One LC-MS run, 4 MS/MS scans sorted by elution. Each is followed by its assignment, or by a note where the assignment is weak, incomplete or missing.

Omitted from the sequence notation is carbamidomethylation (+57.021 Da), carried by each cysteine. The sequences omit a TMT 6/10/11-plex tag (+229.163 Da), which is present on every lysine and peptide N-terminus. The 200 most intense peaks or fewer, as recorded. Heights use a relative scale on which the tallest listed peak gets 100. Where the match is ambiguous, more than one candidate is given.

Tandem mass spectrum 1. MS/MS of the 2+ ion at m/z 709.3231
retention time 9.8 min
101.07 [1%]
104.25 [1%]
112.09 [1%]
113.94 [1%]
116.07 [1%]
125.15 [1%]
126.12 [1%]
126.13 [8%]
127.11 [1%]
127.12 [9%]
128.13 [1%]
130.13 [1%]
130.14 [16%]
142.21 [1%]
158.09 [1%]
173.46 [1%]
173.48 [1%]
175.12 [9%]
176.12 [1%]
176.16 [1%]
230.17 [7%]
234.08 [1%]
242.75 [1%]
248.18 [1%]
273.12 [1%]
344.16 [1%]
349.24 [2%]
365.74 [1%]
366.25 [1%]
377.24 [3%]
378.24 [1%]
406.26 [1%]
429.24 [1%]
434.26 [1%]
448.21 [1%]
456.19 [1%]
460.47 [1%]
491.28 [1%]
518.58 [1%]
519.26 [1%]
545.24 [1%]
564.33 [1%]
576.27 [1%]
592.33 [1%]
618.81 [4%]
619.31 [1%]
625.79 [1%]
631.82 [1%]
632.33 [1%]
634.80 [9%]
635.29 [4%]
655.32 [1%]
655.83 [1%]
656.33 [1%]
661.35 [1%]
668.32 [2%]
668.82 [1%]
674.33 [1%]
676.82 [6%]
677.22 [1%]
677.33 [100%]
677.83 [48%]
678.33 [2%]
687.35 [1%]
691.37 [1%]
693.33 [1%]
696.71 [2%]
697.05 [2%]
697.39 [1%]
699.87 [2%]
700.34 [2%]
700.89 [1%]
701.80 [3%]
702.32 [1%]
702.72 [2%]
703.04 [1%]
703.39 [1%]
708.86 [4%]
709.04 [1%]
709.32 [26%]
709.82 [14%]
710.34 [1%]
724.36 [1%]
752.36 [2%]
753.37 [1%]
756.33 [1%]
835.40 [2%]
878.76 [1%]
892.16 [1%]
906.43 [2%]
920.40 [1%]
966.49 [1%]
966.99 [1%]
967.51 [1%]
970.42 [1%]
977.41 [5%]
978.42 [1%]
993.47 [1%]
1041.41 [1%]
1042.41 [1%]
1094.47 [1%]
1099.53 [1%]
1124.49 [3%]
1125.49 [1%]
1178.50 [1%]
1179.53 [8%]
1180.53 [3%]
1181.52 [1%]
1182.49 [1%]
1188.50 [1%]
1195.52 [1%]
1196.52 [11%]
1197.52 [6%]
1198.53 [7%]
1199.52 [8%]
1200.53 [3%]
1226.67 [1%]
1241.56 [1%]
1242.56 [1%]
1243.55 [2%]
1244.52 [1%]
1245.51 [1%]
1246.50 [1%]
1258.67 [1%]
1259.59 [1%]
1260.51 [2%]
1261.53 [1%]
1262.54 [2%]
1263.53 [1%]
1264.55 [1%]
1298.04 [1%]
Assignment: FGGTCM[Oxidation]ASADR 65%; else something unlisted 35%
Identified fragments: {"112.09": "R-NH3 immonium", "126.12": "reporter ion", "126.13": "reporter ion", "127.12": "reporter ion", "128.13": "reporter ion", "130.13": "reporter ion", "130.14": "reporter ion", "158.09": "y(1)-NH3", "175.12": "y(1)", "176.12": "y(1) isotope", "230.17": "tag ion", "273.12": "y(2)-NH3", "344.16": "y(3)-NH3", "349.24": "a(1)", "377.24": "b(1)", "378.24": "b(1) isotope", "406.26": "a(2)", "434.26": "b(2)", "448.21": "y(4)", "491.28": "b(3)", "519.26": "y(5)", "592.33": "b(4)", "677.33": "precursor-CH4SO^2+", "677.83": "precursor-CH4SO^2+ isotope", "678.33": "precursor-CH4SO^2+ 2nd isotope", "724.36": "a(5)", "752.36": "b(5)", "753.37": "b(5) isotope", "835.40": "b(6)-CH4SO", "906.43": "b(7)-CH4SO", "920.40": "y(9)-CH4SO", "970.42": "b(7)", "977.41": "y(10)-CH4SO", "978.42": "y(10)-CH4SO isotope", "993.47": "b(8)-CH4SO", "1041.41": "y(10)", "1042.41": "y(10) isotope", "1179.53": "b(10)-CH4SO", "1180.53": "b(10)-CH4SO isotope", "1181.52": "b(10)-CH4SO 2nd isotope", "1243.55": "b(10)"}

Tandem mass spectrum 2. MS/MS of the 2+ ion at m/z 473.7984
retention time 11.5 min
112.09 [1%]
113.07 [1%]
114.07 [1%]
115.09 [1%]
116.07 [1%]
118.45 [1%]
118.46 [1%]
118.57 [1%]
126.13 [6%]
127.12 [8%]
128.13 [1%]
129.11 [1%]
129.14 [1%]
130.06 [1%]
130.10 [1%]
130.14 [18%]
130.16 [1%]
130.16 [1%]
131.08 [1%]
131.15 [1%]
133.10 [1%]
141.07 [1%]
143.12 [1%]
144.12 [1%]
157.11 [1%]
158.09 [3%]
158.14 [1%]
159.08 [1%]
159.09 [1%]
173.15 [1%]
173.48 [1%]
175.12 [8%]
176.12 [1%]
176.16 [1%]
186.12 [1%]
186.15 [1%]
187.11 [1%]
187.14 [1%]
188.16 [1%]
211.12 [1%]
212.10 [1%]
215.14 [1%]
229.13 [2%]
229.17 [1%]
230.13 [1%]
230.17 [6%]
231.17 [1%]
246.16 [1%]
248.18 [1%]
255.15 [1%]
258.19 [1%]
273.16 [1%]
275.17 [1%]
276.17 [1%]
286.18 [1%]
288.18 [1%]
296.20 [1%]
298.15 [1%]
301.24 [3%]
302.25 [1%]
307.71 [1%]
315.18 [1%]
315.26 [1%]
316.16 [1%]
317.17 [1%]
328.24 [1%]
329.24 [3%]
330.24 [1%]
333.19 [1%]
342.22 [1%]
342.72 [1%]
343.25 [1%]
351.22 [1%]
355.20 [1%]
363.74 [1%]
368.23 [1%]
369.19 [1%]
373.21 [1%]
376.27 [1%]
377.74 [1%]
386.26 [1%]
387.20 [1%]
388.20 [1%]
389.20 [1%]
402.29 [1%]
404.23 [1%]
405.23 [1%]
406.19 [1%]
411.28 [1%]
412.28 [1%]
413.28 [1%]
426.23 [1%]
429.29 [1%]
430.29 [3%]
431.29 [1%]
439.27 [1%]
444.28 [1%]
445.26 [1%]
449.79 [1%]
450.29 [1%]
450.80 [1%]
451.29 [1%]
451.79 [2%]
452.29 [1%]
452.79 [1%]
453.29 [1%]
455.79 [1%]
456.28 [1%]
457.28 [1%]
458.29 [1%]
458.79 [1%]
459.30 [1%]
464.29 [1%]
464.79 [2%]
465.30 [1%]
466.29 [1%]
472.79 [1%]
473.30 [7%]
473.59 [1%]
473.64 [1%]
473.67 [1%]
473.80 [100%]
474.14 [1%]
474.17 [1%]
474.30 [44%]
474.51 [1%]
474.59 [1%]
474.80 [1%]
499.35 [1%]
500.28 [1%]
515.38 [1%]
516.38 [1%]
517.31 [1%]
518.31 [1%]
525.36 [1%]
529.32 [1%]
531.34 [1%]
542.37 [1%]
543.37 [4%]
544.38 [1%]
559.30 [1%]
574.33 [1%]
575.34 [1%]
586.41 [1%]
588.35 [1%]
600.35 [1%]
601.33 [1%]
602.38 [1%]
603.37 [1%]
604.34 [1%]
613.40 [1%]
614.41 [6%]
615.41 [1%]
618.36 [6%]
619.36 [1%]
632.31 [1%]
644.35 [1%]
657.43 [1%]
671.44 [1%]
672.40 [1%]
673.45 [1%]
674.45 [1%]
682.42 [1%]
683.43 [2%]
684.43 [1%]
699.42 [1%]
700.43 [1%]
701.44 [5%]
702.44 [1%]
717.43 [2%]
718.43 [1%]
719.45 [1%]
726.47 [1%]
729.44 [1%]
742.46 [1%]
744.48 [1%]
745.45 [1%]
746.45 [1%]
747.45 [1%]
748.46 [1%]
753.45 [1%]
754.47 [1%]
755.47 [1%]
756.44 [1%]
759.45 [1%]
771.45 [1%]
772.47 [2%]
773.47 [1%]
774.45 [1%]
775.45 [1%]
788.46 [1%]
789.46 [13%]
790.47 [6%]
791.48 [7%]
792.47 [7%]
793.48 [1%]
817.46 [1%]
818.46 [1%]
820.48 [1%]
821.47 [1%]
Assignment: VTIASAR 95%
Precursor mass error: +1.3 ppm | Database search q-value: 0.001 | Species: Chlamydomonas reinhardtii
Identified fragments: {"112.09": "R-NH3 immonium", "126.13": "reporter ion", "127.12": "reporter ion", "128.13": "reporter ion", "129.11": "R immonium", "129.14": "reporter ion", "130.14": "reporter ion", "131.08": "int(AS-CO)", "131.15": "reporter ion", "141.07": "int(AS-H2O)", "157.11": "y(1)-H2O", "158.09": "y(1)-NH3", "159.08": "int(AS)", "159.09": "y(1)-NH3 isotope", "175.12": "y(1)", "176.12": "y(1) isotope", "229.13": "y(2)-NH3", "230.17": "tag ion", "231.17": "tag ion isotope", "246.16": "y(2)", "301.24": "a(1)", "302.25": "a(1) isotope", "315.18": "y(3)-H2O", "316.16": "y(3)-NH3", "317.17": "y(3)-NH3 isotope", "329.24": "b(1)", "330.24": "b(1) isotope", "333.19": "y(3)", "387.20": "y(4)-NH3", "388.20": "y(4)-NH3 isotope", "402.29": "a(2)", "404.23": "y(4)", "405.23": "y(4) isotope", "412.28": "b(2)-H2O", "413.28": "b(2)-H2O isotope", "430.29": "b(2)", "431.29": "b(2) isotope", "464.79": "precursor-H2O^2+", "465.30": "precursor-H2O^2+ isotope", "473.80": "precursor^2+", "474.30": "precursor^2+ isotope", "474.80": "precursor^2+ 2nd isotope", "500.28": "y(5)-NH3", "515.38": "a(3)", "516.38": "a(3) isotope", "517.31": "y(5)", "518.31": "y(5) isotope", "525.36": "b(3)-H2O", "543.37": "b(3)", "544.38": "b(3) isotope", "586.41": "a(4)", "600.35": "y(6)-H2O", "601.33": "y(6)-NH3", "614.41": "b(4)", "615.41": "b(4) isotope", "618.36": "y(6)", "619.36": "y(6) isotope", "683.43": "b(5)-H2O", "684.43": "b(5)-H2O isotope", "701.44": "b(5)", "702.44": "b(5) isotope", "754.47": "b(6)-H2O", "755.47": "b(6)-H2O isotope"}

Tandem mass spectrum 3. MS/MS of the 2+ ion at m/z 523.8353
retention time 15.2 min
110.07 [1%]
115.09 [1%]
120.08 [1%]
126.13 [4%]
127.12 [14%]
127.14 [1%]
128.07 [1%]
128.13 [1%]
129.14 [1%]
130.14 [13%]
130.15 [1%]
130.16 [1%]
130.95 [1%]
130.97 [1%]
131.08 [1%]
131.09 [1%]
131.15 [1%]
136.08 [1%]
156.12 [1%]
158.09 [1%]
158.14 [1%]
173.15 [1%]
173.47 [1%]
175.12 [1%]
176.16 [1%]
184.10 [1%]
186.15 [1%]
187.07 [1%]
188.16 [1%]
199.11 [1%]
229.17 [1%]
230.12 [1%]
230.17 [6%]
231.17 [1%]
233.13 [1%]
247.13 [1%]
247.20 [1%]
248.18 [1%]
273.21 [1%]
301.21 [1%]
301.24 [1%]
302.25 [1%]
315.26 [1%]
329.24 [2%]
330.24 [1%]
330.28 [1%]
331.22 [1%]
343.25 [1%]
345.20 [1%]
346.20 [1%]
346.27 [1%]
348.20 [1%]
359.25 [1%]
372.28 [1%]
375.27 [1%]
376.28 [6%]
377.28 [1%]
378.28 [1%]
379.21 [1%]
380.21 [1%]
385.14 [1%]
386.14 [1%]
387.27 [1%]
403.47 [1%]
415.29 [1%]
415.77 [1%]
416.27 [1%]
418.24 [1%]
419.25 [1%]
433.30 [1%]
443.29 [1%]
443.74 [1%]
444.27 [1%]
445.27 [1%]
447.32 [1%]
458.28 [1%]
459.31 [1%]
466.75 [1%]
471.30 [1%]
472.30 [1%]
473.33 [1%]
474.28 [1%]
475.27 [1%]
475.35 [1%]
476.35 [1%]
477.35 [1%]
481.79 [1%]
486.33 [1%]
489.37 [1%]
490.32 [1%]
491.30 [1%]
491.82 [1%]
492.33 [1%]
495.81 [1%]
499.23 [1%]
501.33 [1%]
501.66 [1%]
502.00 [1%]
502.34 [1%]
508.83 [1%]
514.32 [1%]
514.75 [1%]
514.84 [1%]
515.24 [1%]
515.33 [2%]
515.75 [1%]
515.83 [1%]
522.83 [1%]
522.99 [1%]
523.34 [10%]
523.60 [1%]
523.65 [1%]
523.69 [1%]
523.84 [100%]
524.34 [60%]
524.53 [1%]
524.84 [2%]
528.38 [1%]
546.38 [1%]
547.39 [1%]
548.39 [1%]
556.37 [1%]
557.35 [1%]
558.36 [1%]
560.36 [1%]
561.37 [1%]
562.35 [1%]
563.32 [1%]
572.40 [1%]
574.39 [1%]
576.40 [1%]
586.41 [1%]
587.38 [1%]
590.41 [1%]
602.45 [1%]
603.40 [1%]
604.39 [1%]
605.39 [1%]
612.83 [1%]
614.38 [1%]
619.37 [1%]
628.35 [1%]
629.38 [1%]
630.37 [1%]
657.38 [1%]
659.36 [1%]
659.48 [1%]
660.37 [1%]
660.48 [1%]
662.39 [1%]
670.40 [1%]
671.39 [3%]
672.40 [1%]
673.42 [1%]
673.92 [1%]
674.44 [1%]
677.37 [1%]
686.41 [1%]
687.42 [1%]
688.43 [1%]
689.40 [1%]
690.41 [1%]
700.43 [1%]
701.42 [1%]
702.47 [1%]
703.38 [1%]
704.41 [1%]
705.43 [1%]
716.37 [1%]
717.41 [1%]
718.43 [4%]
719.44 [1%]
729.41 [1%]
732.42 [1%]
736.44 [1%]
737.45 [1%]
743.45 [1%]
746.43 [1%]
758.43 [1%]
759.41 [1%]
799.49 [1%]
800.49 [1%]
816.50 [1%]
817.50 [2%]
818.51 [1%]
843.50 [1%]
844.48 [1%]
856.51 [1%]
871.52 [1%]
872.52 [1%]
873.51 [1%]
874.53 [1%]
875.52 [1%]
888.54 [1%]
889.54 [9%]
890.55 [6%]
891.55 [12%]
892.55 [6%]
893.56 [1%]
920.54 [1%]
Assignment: not identified

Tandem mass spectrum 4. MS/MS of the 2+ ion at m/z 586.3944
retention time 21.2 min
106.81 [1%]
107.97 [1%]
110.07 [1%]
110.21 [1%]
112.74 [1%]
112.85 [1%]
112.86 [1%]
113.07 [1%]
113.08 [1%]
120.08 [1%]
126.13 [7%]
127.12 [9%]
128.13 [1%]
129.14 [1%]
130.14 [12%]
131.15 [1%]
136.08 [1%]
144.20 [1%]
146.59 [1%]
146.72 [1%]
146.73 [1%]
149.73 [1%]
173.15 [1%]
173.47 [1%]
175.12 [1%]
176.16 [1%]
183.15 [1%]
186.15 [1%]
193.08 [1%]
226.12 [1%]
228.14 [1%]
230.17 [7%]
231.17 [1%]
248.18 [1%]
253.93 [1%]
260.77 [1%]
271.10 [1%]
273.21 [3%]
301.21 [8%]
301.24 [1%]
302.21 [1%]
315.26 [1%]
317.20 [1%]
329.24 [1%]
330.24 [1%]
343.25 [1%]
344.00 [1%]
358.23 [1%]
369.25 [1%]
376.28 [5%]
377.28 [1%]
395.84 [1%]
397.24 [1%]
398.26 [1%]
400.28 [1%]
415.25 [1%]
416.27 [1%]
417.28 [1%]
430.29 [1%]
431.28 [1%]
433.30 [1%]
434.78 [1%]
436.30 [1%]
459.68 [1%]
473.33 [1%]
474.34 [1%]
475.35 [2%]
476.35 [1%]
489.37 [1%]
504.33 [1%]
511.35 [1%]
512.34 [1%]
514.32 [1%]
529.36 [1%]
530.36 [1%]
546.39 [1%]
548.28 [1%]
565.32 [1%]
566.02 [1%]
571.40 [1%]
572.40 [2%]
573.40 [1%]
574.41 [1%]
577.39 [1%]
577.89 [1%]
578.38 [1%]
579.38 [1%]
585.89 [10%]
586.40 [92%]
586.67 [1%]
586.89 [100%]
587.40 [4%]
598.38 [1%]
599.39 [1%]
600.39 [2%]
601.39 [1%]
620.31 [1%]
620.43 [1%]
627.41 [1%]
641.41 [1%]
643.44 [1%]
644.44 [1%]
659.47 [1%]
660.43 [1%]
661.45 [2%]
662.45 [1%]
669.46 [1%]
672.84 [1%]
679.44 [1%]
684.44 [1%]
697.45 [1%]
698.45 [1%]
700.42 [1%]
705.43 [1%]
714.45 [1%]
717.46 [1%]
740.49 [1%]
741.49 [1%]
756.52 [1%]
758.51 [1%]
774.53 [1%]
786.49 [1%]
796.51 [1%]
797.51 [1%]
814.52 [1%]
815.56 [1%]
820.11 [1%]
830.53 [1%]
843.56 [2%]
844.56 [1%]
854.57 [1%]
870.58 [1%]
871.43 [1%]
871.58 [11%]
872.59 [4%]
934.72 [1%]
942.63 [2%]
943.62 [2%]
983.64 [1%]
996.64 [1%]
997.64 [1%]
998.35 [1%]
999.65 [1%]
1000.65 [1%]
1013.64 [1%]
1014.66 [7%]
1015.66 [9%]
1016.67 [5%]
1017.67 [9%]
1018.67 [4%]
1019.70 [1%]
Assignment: APLSVVK 85%; else something unlisted 15%
Precursor mass error: +0.0 ppm | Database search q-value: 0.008 | Species: Chlamydomonas reinhardtii
Identified fragments: {"126.13": "reporter ion", "127.12": "reporter ion", "128.13": "reporter ion", "129.14": "reporter ion", "130.14": "reporter ion", "131.15": "reporter ion", "230.17": "tag ion", "231.17": "tag ion isotope", "273.21": "a(1)", "301.21": "b(1)", "302.21": "b(1) isotope", "376.28": "y(1)", "377.28": "y(1) isotope", "397.24": "int(PLSV)", "398.26": "b(2)", "436.30": "y(6)^2+", "475.35": "y(2)", "476.35": "y(2) isotope", "511.35": "b(3)", "574.41": "y(3)", "577.39": "precursor-H2O^2+", "577.89": "precursor-H2O^2+ isotope", "586.40": "precursor^2+", "586.89": "precursor^2+ isotope", "587.40": "precursor^2+ 2nd isotope", "598.38": "b(4)", "643.44": "y(4)-H2O", "644.44": "y(4)-H2O isotope", "661.45": "y(4)", "662.45": "y(4) isotope", "679.44": "b(5)-H2O", "697.45": "b(5)", "698.45": "b(5) isotope", "756.52": "y(5)-H2O", "774.53": "y(5)", "796.51": "b(6)", "797.51": "b(6) isotope", "871.58": "y(6)", "872.59": "y(6) isotope"}

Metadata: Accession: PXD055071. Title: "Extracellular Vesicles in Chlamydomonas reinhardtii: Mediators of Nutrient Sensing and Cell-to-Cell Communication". Sample: Chlamydomonas reinhardtii. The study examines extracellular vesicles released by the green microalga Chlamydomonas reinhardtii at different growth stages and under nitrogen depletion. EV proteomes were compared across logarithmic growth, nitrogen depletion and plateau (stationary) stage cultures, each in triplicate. Conditions of this sample: material: extracellular vesicles from culture medium. enzyme=trypsin. The peptide ions were fragmented by HCD; the mass spectrometer was Orbitrap Fusion.